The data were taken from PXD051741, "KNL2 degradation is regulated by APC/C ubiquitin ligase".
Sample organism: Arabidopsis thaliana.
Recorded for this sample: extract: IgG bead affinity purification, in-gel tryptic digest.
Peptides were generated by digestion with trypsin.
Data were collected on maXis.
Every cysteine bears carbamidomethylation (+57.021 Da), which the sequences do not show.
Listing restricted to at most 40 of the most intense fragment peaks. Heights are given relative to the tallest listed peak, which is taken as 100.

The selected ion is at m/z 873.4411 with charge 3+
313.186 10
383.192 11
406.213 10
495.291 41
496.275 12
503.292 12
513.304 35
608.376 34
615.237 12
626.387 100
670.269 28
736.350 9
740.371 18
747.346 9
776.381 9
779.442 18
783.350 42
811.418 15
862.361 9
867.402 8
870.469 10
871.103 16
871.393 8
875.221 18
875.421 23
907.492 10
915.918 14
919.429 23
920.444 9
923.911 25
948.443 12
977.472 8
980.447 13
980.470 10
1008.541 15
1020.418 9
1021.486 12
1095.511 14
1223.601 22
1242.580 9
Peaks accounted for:
y12	1223.601
y7	779.442
y24 3+	811.418
y5	503.292
y9	907.492
b18 2+	920.444
Putative IDs:
  WHIGQGAINSIAFSNDGAYLATVGR (prob. 0.60)
  another sequence or form (prob. 0.40)